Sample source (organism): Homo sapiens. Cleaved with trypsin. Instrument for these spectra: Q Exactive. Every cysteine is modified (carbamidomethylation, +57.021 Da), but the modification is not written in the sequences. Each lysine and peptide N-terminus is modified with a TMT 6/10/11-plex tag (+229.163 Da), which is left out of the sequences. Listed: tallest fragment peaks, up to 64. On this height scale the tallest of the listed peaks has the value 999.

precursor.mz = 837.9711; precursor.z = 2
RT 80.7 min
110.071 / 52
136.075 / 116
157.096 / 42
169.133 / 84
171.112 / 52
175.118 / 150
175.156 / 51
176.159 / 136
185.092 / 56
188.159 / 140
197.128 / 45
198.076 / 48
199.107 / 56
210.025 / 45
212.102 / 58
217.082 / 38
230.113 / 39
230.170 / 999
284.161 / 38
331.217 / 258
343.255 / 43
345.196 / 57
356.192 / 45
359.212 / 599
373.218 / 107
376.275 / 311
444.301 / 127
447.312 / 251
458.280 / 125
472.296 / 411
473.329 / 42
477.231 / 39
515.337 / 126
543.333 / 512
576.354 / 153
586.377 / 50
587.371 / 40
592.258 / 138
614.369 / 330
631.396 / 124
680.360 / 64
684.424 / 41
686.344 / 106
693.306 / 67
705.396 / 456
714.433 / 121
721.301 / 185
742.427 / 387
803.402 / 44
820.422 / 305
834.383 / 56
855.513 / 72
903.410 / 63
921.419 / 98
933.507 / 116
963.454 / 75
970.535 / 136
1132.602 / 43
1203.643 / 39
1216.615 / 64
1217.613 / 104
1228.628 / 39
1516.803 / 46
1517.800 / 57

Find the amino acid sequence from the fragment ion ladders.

The 2+ precursor at m/z 837.9711 corresponds to a neutral mass of 1673.928 Da.

Reading the y ions from the C-terminus, with water plus a proton (19.018) as the start:
y1 376.275: +357.257 = K(+229.16)
y2 447.312: +71.037 = A
y3 576.354: +129.042 = E
y4 705.396: +129.042 = E
y5 820.422: +115.026 = perhaps D
y6 933.507: +113.085 = L/I
y8 1132.602: +199.095 = a gap that could be A + Q
y9 1203.643: +71.041 = A
The gap from the last y ion to the whole peptide (MH+) is 471.29, which corresponds to a gap that could be E + L/I, after taking off the terminal +229.16

b-ion series, N-terminus onward, starting at 1.007 (a proton):
b1 359.212: +358.205 = E with the terminal +229.16
b2 472.296: +113.084 = L/I
b3 543.333: +71.037 = A
b4 614.369: +71.036 = A
b5 742.427: +128.058 = Q
b6 855.513: +113.086 = L/I
b7 970.535: +115.022 = perhaps D
b9 1228.628: +258.093 = perhaps E + E
End of the b ladder to MH+ - H2O: 428.30 = a gap that could be A + K(+229.16)

Sequence with mass gaps: ELAAQL(115.022 Da)EEAK. Each L may be isoleucine.

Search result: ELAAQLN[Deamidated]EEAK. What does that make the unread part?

- N[Deamidated]: calculated 115.027, observed 115.022
Total: 1673.924 Da calculated, 1673.928 Da from the precursor.

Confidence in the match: 99%
Explained peaks:
376.28  y1 +K
447.31  y2 +A
576.35  y3 +E
705.40  y4 +E
820.42  y5 +N[Deamidated]
933.51  y6 +L
1132.60  y8 +AQ
1203.64  y9 +A
359.21  b1 +E
472.30  b2 +L
543.33  b3 +A
614.37  b4 +A
742.43  b5 +Q
855.51  b6 +L
970.54  b7 +N[Deamidated]
1228.63  b9 +EE
803.40  y5-NH3
331.22  a1
444.30  a2
515.34  a3
586.38  a4
714.43  a5
230.17  whole tag